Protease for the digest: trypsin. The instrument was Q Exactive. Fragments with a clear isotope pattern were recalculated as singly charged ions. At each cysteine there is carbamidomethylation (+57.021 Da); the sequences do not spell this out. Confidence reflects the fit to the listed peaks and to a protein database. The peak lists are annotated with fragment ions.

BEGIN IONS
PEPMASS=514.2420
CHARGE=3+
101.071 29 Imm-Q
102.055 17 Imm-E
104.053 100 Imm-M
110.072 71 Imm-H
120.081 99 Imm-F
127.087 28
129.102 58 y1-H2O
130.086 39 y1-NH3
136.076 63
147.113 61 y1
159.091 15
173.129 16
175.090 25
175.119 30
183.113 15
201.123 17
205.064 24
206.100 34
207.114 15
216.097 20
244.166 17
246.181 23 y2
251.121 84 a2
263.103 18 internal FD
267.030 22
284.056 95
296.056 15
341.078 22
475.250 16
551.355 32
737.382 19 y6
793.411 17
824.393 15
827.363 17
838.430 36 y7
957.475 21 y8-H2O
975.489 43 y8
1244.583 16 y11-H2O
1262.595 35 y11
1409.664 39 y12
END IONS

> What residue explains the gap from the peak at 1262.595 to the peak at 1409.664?
The difference is 147.069, which corresponds to phenylalanine (F), residue mass 147.068.

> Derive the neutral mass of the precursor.
The m/z less the proton mass (1.00728), all multiplied by 3, is 1539.704 Da.

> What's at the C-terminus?
K, lysine.

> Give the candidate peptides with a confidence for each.
MFDATHTSFEQVK (confident)

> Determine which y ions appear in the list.
y1, y2, y6, y7, y8, y11 and y12.